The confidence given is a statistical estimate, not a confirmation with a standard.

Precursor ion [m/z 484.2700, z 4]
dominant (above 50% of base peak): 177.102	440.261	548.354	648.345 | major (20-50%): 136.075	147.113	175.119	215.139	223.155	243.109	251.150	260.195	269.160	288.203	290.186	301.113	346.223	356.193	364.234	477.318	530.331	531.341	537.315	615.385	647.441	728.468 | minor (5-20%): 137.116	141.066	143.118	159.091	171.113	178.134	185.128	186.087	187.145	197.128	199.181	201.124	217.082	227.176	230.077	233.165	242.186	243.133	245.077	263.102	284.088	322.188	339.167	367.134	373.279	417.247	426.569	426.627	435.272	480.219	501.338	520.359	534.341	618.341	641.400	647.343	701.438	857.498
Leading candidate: HILLAVAN(+0.98)DEELNQLLK
Assignment confidence: 0.98
Also possible: -
Modified residues: deamidation on N8
Chemical formula: C86H144N22O28
Monoisotopic mass: 1933.0520 Da
Stretches of unproven order: H1-I2, V6-N8, D9-E11
Ion assignments:
- y1, 147.113
- y3++, 187.145
- a2, 223.155
- y2-H2O, 242.186
- b2, 251.150
- y2, 260.195
- b3-H2O, 346.223
- internal LNQ, 356.193
- b3, 364.234
- y3, 373.279
- b8++, 417.247
- b4, 477.318
- y4, 501.338
- a5, 520.359
- b5, 548.354
- y5, 615.385
- y6, 728.468

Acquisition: The material is from Homo sapiens. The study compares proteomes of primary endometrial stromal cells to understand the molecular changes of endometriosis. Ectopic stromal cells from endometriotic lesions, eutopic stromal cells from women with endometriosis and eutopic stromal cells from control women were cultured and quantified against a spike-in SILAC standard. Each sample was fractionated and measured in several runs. Protein digestion was performed with trypsin. Fragmentation by HCD.